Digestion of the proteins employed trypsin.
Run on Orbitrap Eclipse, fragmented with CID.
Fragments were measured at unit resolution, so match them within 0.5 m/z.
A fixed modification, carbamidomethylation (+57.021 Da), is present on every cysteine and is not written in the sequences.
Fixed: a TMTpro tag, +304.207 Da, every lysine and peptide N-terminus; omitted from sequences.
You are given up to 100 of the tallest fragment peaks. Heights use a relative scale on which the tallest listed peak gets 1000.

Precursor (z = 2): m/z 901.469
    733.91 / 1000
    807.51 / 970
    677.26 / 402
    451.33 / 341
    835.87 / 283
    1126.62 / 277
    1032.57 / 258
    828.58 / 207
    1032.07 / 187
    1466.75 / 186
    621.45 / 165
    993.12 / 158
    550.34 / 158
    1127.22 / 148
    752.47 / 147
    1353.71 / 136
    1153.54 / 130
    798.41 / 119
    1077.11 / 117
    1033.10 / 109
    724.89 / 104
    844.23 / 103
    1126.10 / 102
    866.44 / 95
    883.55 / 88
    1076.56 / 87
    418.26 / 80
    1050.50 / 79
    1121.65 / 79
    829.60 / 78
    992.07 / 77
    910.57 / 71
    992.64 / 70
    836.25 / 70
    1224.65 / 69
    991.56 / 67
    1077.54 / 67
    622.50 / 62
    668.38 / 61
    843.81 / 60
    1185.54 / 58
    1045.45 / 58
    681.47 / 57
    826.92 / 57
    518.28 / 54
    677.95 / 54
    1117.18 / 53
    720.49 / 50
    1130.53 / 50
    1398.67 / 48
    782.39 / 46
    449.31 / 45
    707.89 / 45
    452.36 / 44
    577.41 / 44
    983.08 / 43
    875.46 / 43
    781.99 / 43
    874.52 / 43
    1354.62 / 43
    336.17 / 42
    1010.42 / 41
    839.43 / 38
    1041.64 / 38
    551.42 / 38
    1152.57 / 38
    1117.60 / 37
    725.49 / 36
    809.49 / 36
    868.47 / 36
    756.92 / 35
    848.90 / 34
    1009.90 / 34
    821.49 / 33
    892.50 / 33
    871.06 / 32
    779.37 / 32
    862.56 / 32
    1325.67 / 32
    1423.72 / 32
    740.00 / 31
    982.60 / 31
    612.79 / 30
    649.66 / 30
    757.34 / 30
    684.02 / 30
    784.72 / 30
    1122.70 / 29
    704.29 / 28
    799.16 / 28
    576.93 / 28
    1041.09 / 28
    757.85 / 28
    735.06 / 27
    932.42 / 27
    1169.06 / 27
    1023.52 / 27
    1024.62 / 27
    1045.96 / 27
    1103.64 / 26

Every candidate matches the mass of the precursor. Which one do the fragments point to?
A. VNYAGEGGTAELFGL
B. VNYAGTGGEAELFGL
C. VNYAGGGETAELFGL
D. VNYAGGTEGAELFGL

B
Matches (b and y ions) = 16 for A, 19 for B, 16 for C and 17 for D.

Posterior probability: 99%
What each peak is: {"336.17": "y3", "449.31": "y4", "518.28": "b2", "681.47": "b3", "752.47": "b4", "809.49": "b5", "874.52": "y9-H2O", "910.57": "b6", "1032.57": "y11-H2O", "1050.50": "y11", "1103.64": "y12-H2O", "1121.65": "y12", "1122.70": "y12 isotope", "1153.54": "b9", "1224.65": "b10", "1325.67": "a11", "1353.71": "b11", "1354.62": "b11 isotope", "1398.67": "y14", "1466.75": "b12"}